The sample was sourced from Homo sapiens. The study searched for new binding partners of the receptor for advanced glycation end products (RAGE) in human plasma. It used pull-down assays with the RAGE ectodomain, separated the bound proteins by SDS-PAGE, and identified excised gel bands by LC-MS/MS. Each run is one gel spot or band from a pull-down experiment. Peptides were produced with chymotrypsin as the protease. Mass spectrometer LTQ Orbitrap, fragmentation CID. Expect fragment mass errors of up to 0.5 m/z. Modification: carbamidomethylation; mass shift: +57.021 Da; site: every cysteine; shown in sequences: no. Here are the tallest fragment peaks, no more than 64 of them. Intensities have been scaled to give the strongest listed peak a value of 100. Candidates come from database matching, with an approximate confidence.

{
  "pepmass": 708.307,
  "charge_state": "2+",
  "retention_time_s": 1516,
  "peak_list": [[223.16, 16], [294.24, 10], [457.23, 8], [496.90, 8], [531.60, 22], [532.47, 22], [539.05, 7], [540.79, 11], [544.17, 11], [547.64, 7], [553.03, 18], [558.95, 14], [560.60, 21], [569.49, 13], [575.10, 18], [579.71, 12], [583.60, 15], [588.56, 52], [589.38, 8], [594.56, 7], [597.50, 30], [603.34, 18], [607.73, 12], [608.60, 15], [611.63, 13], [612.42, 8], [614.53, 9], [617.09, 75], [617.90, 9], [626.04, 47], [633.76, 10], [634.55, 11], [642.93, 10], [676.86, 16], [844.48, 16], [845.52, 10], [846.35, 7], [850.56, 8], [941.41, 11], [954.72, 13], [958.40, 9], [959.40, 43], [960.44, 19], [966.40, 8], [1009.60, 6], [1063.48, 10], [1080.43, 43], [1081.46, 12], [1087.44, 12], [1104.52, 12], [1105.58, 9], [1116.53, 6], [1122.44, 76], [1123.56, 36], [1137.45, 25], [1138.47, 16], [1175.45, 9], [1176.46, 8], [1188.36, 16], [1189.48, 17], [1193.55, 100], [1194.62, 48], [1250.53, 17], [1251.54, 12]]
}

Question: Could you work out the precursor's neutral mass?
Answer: Multiplying (m/z − 1.00728) by 2 gives a neutral mass of 1414.599 Da.

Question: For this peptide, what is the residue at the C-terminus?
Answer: Phenylalanine (F)

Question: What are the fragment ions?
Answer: 1193.55 (b10) | 1122.44 (b9) | 1194.62 (b10 isotope) | 626.04 (b11++) | 959.40 (b8) | 1123.56 (b9 isotope) | 597.50 (b10++) | 960.44 (b8 isotope) | 1250.53 (b11) | 223.16 (y2) | 1188.36 (y10) | 844.48 (b7) | 1104.52 (b9-H2O) | 1251.54 (b11 isotope) | 1087.44 (y9) | 544.17 (y9++) | 941.41 (b8-H2O or y8-NH3) | 845.52 (b7 isotope) | 294.24 (y3) | 1105.58 (b9-H2O isotope) | 1175.45 (b10-H2O) | 958.40 (y8) | 457.23 (y4) | 594.56 (y10++)

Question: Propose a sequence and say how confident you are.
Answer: INTERDDDYAGF
Chance of being right: 99%

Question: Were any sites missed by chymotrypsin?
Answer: Count: 1. Location: after Y9.

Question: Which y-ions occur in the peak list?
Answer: y2, y3, y4, y8, y9 and y10.